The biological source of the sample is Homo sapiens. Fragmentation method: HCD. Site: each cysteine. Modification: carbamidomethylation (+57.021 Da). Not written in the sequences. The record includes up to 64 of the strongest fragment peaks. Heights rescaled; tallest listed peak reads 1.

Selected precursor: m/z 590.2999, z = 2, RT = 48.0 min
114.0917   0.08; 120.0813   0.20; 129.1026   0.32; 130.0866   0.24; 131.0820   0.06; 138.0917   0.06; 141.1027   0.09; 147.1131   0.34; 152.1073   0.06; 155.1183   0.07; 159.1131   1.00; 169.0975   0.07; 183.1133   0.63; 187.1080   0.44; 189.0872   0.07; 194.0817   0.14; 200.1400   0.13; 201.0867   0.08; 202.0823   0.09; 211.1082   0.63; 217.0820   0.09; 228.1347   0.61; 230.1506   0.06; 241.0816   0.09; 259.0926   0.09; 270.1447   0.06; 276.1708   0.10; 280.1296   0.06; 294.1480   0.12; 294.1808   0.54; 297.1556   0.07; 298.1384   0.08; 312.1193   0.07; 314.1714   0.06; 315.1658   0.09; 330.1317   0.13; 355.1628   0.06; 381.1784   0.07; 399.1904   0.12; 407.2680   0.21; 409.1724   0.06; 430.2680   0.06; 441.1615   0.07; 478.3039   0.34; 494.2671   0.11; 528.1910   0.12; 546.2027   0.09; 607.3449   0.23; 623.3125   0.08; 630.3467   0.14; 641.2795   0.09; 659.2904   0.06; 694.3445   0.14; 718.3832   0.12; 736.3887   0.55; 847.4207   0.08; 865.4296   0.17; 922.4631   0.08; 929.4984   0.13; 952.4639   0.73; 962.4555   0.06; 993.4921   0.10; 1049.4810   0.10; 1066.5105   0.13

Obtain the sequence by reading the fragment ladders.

The precursor ion (m/z 590.2999, charge 2+) has a neutral mass of 1178.585 Da.

y ladder, read from the C-terminal end, beginning with water plus a proton (19.018):
y1 147.1131: +128.0953 = K
y2 294.1808: +147.0677 = F
y3 407.2680: +113.0872 = L/I
y4 478.3039: +71.0359 = A
y5 607.3449: +129.0410 = E
y6 736.3887: +129.0438 = E
y7 865.4296: +129.0409 = E
y8 952.4639: +87.0343 = S
y9 1066.5105: +114.0466 = N
Last y ion to MH+: 113.08 = L/I

b ions read from the N-terminal end; the starting point is a proton (1.007):
b2 228.1347: +227.1274 = possibly A + R, or L/I + N, or Q + V
b3 315.1658: +87.0311 = S

The matching sequence is LNSEEEALFK, which has a calculated mass of 1178.582 Da. Note that the steps do not separate L from I.

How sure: 99%
What each peak is:
147.11,y1
294.18,y2
407.27,y3
478.30,y4
607.34,y5
736.39,y6
865.43,y7
952.46,y8
1066.51,y9
228.13,b2
315.17,b3
129.10,y1-H2O
130.09,y1-NH3
276.17,y2-H2O
718.38,y6-H2O
847.42,y7-H2O
1049.48,y9-NH3
211.11,b2-NH3
297.16,b3-H2O
298.14,b3-NH3
200.14,a2
189.09,int. SE-CO
201.09,int. EA
202.08,int. NS
217.08,int. SE
241.08,int. EE-H2O
259.09,int. EE
312.12,int. EEA-H2O
314.17,int. EAL
330.13,int. EEA
120.08,imm F